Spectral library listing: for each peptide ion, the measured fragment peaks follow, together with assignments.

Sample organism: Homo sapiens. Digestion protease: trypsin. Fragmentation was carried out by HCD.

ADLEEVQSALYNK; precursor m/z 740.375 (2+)
-----
1. 102.056, 10 <E immonium>
2. 110.072, 23
3. 120.081, 22
4. 129.103, 51 <y1-H2O>
5. 130.087, 19 <y1-NH3>
6. 136.076, 18 <Y immonium>
7. 147.113, 35 <y1>
8. 175.120, 22
9. 199.181, 100
10. 201.123, 16
11. 214.156, 17
12. 227.176, 36
13. 242.150, 23
14. 243.133, 12
15. 258.145, 9
16. 261.156, 11 <y2>
17. 347.193, 15
18. 355.235, 48
19. 372.158, 22
20. 424.221, 13 <y3>
21. 494.227, 24
22. 586.289, 30
23. 607.314, 18
24. 618.288, 42
25. 683.425, 16
26. 695.374, 12 <y6>
27. 736.359, 16
28. 801.402, 12
29. 823.434, 10 <y7>
30. 865.398, 29
31. 922.510, 9 <y8>
32. 948.437, 28
33. 997.519, 12
34. 1012.435, 32
35. 1051.542, 10 <y9>
36. 1061.523, 31
37. 1125.524, 26
38. 1172.555, 12
39. 1189.576, 14
40. 1253.583, 10
-----
P(correct): 0.90

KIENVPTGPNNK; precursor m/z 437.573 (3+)
-----
1. 102.056, 18 <E immonium>
2. 110.072, 22
3. 112.088, 15
4. 129.103, 100 <y1-H2O>
5. 130.087, 41 <y1-NH3>
6. 136.062, 26
7. 147.113, 72 <y1>
8. 152.057, 20
9. 175.119, 47
10. 183.150, 97
11. 186.124, 20
12. 201.124, 15
13. 211.145, 24
14. 226.119, 16
15. 234.146, 37
16. 244.093, 19
17. 260.197, 34
18. 297.156, 22
19. 364.194, 15 <y7^2>
20. 402.248, 22
21. 429.242, 49
22. 464.237, 19
23. 468.247, 40 <b4-NH3>
24. 472.255, 19 <y4>
25. 485.270, 21 <b4>
26. 529.273, 27 <y5>
27. 531.291, 71
28. 577.321, 22
29. 584.344, 26 <b5>
30. 630.330, 34 <y6>
31. 640.306, 38
32. 647.322, 14
33. 661.366, 16
34. 664.353, 73
35. 687.375, 17
36. 709.362, 20 <y7-H2O>
37. 727.372, 21 <y7>
38. 761.368, 24
39. 777.419, 35
40. 802.406, 15
-----
P(correct): 0.99